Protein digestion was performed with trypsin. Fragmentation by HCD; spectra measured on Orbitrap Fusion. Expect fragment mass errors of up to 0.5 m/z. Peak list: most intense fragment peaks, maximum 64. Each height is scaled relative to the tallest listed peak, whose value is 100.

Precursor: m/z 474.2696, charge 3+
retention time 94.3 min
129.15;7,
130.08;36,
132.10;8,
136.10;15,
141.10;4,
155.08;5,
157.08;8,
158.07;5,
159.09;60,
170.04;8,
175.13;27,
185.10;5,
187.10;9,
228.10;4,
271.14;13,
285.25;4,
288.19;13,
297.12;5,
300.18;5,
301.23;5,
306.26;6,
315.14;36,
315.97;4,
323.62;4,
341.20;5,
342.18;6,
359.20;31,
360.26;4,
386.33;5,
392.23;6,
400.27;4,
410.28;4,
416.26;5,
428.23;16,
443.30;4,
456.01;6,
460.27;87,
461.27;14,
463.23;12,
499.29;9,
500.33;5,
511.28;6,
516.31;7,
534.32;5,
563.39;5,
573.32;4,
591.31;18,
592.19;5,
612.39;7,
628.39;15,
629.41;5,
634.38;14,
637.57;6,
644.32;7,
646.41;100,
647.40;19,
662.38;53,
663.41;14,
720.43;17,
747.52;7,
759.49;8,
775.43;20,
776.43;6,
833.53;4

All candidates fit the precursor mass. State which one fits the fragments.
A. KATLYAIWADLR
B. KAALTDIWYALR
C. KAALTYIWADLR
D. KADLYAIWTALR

The answer is D, KADLYAIWTALR. Matched b and y ion counts: 4 for A, 7 for B, 5 for C and 13 for D.

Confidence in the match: high
Peaks accounted for: 646.41 -> y5, 460.27 -> y4, 159.09 -> W immonium, 662.38 -> b6, 315.14 -> b3, 359.20 -> y3, 175.13 -> y1, 775.43 -> b7, 647.40 -> y5 iso1, 591.31 -> b5, 428.23 -> b4, 136.10 -> Y immonium, 628.39 -> y5-H2O, 663.41 -> b6 iso1, 461.27 -> y4 iso1, 288.19 -> y2, 271.14 -> y2-NH3, 759.49 -> y6, 157.08 -> y1-H2O, 644.32 -> b6-H2O, 776.43 -> b7 iso1, 342.18 -> y3-NH3, 297.12 -> b3-H2O, 592.19 -> b5 iso1, 341.20 -> y3-H2O, 360.26 -> y3 iso1, 443.30 -> y4-NH3, 573.32 -> b5-H2O, 410.28 -> b4-H2O